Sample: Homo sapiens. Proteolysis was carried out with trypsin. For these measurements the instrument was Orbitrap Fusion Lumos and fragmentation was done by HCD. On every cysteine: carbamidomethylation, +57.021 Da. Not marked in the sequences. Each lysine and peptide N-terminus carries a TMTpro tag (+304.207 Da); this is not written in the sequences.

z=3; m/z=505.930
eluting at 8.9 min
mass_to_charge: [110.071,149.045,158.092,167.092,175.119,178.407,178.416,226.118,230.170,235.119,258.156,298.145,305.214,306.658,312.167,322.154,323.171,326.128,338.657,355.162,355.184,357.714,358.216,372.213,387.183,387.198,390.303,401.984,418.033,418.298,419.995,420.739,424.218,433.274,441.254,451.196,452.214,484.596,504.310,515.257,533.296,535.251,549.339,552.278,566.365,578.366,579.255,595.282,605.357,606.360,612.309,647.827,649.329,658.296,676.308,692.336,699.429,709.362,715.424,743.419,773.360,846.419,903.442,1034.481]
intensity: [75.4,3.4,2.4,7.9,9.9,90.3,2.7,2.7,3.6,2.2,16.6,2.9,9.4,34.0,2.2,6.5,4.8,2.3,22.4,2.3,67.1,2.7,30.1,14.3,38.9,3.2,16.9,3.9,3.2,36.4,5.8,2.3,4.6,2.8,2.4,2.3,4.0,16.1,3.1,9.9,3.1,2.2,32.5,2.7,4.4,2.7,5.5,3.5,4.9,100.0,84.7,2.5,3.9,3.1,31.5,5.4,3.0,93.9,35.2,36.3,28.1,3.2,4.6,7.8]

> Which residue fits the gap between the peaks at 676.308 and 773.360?
Observed difference: 97.052. Matching residue: proline (P). Residue mass: 97.053.

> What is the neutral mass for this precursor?
Multiplying (m/z − 1.00728) by 3 gives a neutral mass of 1514.768 Da.

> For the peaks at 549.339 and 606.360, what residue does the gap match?
For a gap of 57.021, the match is glycine (G), with residue mass 57.021.

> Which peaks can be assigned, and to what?
y1 +R = 175.119; y2 +M[Oxidation] = 322.154; y3 +E = 451.196; y4 +Q = 579.255; y5 +P = 676.308; y5(2+) = 338.657; y6 +P = 773.360; y6(2+) = 387.183; b1 +I = 418.298; b2 +M = 549.339; b3 +G = 606.360; b4 +H = 743.419; b4(2+) = 372.213; b5(2+) +P = 420.739; b7(2+) +PQ = 533.296; y1-17 = 158.092; y2-64 = 258.156; y3-64 = 387.198; y4-64 = 515.257; y5-64 = 612.309; y5-18 = 658.296; y5-64(2+) = 306.658; y6-64 = 709.362; y6-64(2+) = 355.184; y7-64 = 846.419; y8-64 = 903.442; y9-64 = 1034.481; a1 = 390.303; a3 = 578.366; a4 = 715.424; parent-64(3+) = 484.596; internal-PQ = 226.118; internal-HP = 235.119; internal-PPQ = 323.171; internal-MGH = 326.128; internal-PQE = 355.162; internal-PPQE = 452.214; imm. H = 110.071; intact tag = 305.214

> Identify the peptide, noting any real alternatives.
#1 IMGHPPQEM[Oxidation]R: 99%

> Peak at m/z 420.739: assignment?
That peak, m/z 420.739, is b5(2+): the first 5 residues (IMGHP), charge 2+.

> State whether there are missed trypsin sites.
None were missed.

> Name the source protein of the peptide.
pre-mRNA 3' end processing protein WDR33 (WDR33, Q9C0J8), residues 802 to 811.

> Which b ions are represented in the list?
b1, b2, b3, b4, b5 and b7.